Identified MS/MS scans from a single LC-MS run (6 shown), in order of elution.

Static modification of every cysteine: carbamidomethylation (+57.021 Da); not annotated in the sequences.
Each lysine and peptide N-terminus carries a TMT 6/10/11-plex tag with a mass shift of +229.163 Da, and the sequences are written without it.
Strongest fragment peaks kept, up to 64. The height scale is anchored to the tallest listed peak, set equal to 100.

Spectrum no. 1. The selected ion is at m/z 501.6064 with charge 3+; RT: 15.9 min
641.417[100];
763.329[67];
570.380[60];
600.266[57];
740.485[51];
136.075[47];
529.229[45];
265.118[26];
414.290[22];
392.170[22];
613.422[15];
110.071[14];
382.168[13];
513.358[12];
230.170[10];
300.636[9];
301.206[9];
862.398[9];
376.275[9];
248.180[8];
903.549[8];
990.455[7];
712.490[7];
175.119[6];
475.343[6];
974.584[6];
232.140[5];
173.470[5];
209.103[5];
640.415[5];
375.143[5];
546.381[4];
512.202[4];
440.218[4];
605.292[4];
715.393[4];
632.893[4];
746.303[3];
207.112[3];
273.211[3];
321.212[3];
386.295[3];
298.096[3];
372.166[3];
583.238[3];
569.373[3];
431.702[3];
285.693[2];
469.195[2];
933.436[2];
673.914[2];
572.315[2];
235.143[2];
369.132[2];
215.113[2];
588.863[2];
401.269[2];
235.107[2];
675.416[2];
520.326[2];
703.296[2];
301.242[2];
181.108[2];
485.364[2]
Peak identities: 641.417 [b5+]; 763.329 [y6+]; 570.380 [b4+]; 600.266 [y5+]; 740.485 [b6+]; 136.075 [immonium Y]; 529.229 [y4+]; 265.118 [y4++]; 414.290 [b2+]; 392.170 [y3+]; 613.422 [a5+]; 110.071 [immonium H]; 382.168 [y6++]; 513.358 [b3+]; 230.170 [whole tag]; 300.636 [y5++]; 301.206 [b1+]; 862.398 [y7+]; 903.549 [b7+]; 990.455 [y9+]; 712.490 [a6+]; 175.119 [y1+]; 974.584 [b8+]; 232.140 [y2+]; 209.103 [AH internal]; 375.143 [y3-NH3+]; 512.202 [y4-NH3+]; 746.303 [y6-NH3+]; 207.112 [YA-CO internal]; 273.211 [a1+]; 386.295 [a2+]; 298.096 [HC internal]; 372.166 [YAH internal]; 583.238 [y5-NH3+]; 431.702 [y7++]; 933.436 [y8+]; 369.132 [AHC internal]; 215.113 [y2-NH3+]; 235.107 [YA internal]; 181.108 [AH-CO internal]; 485.364 [a3+]
Peptide call: AIVGAVYAHCGR
How sure: secure
Competing matches: none
Formula: C63[13C]4H108N19[15N]O17S; Monoisotopic mass: 1501.8027 Da; Explained intensity: 90%; Species: Chaetomium thermophilum; Measured neutral mass: 1501.797 Da

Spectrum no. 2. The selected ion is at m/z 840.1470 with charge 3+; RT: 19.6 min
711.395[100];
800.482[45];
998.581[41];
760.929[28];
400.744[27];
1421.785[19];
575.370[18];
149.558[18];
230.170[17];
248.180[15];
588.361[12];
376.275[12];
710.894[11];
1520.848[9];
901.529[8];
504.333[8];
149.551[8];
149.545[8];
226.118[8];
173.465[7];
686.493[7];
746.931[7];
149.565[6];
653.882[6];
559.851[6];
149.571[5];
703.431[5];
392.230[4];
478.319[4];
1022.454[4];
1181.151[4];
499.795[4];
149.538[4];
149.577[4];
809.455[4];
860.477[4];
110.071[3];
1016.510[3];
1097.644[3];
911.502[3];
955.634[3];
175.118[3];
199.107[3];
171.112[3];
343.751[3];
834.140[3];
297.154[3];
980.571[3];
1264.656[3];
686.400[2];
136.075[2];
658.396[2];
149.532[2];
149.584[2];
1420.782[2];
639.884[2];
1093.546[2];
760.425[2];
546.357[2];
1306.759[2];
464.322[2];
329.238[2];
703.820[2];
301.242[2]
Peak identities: 711.395 [b9++]; 800.482 [y5+]; 998.581 [y7+]; 760.929 [b10++]; 400.744 [y5++]; 1421.785 [b9+]; 575.370 [y3+]; 230.170 [whole tag]; 588.361 [b7++]; 376.275 [y1+]; 1520.848 [b10+]; 901.529 [y6+]; 504.333 [y2+]; 226.118 [PQ internal]; 686.493 [b2+]; 653.882 [b8++]; 559.851 [b6++]; 703.431 [y4+]; 392.230 [y5-NH3++]; 478.319 [b5++]; 499.795 [y7++]; 809.455 [b11++]; 1097.644 [y8+]; 955.634 [b5+]; 199.107 [PT internal]; 171.112 [PT-CO internal]; 343.751 [b2++]; 834.140 [parent-H2O+++]; 297.154 [PQA internal]; 980.571 [y7-H2O+]; 686.400 [y4-NH3+]; 136.075 [immonium Y]; 1306.759 [b8+]; 329.238 [b1+]; 301.242 [a1+]
Peptide call: VKPTAYGMDVPTPQAQK
How sure: secure
Competing matches: none
Formula: C105[13C]12H191N24[15N]3O31S; Monoisotopic mass: 2517.4234 Da; Explained intensity: 75%; Species: Chaetomium thermophilum; Measured neutral mass: 2517.419 Da

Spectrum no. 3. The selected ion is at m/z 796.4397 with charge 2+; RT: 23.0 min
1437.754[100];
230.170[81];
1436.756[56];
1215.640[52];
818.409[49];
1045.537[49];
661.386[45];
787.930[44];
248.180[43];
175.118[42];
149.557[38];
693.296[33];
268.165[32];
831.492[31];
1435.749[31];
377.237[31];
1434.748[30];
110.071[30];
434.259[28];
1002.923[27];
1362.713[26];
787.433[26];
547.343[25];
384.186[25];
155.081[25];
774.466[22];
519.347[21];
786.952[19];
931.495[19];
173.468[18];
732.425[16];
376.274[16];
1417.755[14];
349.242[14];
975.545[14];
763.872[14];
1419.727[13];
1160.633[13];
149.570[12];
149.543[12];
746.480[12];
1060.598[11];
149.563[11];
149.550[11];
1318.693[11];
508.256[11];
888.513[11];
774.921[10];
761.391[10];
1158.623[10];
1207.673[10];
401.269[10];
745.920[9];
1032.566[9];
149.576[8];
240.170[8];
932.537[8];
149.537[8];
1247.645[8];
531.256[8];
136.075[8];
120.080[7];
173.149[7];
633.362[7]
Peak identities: 230.170 [whole tag]; 1215.640 [y13+]; 818.409 [y9+]; 1045.537 [y11+]; 661.386 [b4+]; 787.930 [parent-NH3++]; 175.118 [y1+]; 831.492 [b6+]; 377.237 [b1+]; 434.259 [b2+]; 787.433 [parent-H2O++]; 547.343 [b3+]; 774.466 [b5+]; 519.347 [a3+]; 931.495 [y10+]; 1417.755 [b13+]; 349.242 [a1+]; 975.545 [b8+]; 1160.633 [b10+]; 746.480 [a5+]; 1318.693 [b12+]; 888.513 [b7+]; 761.391 [y8+]; 1158.623 [y12+]; 1032.566 [b9+]; 1247.645 [b11+]; 120.080 [immonium F]
Peptide call: FGINIGGSGQSAVR
How sure: secure
Competing matches: none
Formula: C66[13C]4H115N20[15N]O21; Monoisotopic mass: 1590.8681 Da; Explained intensity: 48%; Species: Chaetomium thermophilum; Measured neutral mass: 1590.865 Da

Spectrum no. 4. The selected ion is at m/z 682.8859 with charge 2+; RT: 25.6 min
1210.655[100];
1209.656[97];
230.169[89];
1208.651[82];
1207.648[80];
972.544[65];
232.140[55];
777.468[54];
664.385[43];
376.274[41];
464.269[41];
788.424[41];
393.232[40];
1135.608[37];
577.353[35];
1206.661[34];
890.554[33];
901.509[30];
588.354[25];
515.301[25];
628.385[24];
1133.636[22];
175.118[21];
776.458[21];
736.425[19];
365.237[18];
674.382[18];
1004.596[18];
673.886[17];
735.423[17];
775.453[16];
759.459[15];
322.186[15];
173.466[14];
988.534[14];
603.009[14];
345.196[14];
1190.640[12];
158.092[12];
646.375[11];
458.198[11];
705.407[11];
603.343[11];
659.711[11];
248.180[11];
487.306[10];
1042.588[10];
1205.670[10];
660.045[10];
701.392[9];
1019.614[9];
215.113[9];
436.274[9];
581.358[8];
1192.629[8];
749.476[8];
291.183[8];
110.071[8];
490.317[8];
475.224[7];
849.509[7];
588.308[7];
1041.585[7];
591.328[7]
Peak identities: 230.169 [whole tag]; 972.544 [y9+]; 232.140 [y2+]; 777.468 [b5+]; 664.385 [b4+]; 464.269 [b2+]; 788.424 [y7+]; 393.232 [b1+]; 577.353 [b3+]; 890.554 [b6+]; 901.509 [y8+]; 1133.636 [b8+]; 175.118 [y1+]; 365.237 [a1+]; 674.382 [parent-NH3++]; 1004.596 [b7+]; 673.886 [parent-H2O++]; 759.459 [b5-H2O+]; 158.092 [y1-NH3+]; 646.375 [b4-H2O+]; 458.198 [y4-NH3+]; 701.392 [y6+]; 215.113 [y2-NH3+]; 436.274 [a2+]; 749.476 [a5+]; 475.224 [y4+]; 588.308 [y5+]
Peptide call: YAISLLNEGR
How sure: secure
Competing matches: none
Formula: C58[13C]4H102N15[15N]O18; Monoisotopic mass: 1363.7663 Da; Explained intensity: 46%; Species: Chaetomium thermophilum; Measured neutral mass: 1363.757 Da
Probably mixed in: DGLIFPDK, 2+, precursor 681.91. Ions: 376.274 [y1+]; 515.301 [b3+]; 588.354 [y3+]; 628.385 [b4+]; 735.423 [y4+]; 775.453 [b5+]

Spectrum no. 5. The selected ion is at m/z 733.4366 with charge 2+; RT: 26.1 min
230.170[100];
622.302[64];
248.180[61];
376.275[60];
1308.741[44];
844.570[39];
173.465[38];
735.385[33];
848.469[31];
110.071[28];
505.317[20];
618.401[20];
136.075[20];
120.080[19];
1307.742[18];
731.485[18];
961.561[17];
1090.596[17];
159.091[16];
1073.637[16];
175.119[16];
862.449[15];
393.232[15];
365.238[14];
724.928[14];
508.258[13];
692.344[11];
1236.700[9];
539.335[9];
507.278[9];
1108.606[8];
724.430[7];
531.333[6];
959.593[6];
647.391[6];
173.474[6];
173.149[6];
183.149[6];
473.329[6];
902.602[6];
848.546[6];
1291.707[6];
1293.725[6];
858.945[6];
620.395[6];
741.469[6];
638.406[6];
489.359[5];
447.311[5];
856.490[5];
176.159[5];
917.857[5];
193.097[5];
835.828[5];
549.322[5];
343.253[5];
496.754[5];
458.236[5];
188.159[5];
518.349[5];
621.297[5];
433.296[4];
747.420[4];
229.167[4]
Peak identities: 230.170 [whole tag]; 622.302 [b3+]; 376.275 [y1+]; 844.570 [y5+]; 735.385 [b4+]; 848.469 [b5+]; 505.317 [y2+]; 618.401 [y3+]; 136.075 [immonium Y]; 731.485 [y4+]; 961.561 [b6+]; 1090.596 [b7+]; 1073.637 [y7+]; 393.232 [b1+]; 365.238 [a1+]; 724.928 [parent-NH3++]; 507.278 [b2+]; 724.430 [parent-H2O++]; 959.593 [y6+]
Peptide call: YNDLLLEK
How sure: secure
Competing matches: none
Formula: C62[13C]8H114N12[15N]2O19; Monoisotopic mass: 1464.8594 Da; Explained intensity: 52%; Species: Chaetomium thermophilum; Measured neutral mass: 1464.859 Da

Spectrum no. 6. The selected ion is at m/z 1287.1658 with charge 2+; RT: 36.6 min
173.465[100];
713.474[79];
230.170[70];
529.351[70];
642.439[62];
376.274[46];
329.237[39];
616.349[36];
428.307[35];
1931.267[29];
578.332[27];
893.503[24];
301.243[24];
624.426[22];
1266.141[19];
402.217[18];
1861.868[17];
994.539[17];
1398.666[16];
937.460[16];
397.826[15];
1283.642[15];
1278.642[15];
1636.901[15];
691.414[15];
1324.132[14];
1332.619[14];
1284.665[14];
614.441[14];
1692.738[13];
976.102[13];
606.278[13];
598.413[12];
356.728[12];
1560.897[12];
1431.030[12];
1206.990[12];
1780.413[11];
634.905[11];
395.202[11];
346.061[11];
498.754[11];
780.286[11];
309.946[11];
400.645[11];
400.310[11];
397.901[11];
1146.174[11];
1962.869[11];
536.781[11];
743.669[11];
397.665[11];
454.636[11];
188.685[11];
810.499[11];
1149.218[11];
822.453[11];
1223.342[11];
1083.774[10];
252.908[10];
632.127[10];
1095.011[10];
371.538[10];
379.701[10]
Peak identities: 713.474 [b5+]; 230.170 [whole tag]; 529.351 [b3+]; 642.439 [b4+]; 376.274 [y1+]; 329.237 [b1+]; 428.307 [b2+]; 578.332 [y3+]; 893.503 [y6+]; 301.243 [a1+]; 624.426 [b4-H2O+]; 994.539 [y7+]; 1398.666 [y11+]; 1283.642 [y10+]; 1278.642 [parent-NH3++]; 691.414 [y4+]; 614.441 [a4+]; 400.310 [a2+]; 822.453 [y5+]
Peptide call: VVTIAPSMFDSAMTAMLSDK
How sure: probable
Competing matches: none
Formula: C107[13C]8H191N23[15N]2O34S3; Monoisotopic mass: 2572.3356 Da; Explained intensity: 47%; Species: Chaetomium thermophilum; Measured neutral mass: 2572.317 Da

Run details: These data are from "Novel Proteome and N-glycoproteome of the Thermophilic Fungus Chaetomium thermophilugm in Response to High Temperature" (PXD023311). The sample originates from Thermochaetoides thermophila. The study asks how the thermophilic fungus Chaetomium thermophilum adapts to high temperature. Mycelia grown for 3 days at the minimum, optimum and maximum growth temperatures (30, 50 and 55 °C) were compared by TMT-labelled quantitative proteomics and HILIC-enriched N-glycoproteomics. Sample conditions: strain: CGMCC 3.17990; material: mycelium; medium: CCM medium; time: 3 days growth; temperature: 30, 50 and 55 °C mixed in one TMT set; fraction: 18. Protease for the digest: trypsin. Recorded with HCD fragmentation (instrument: Q Exactive Plus).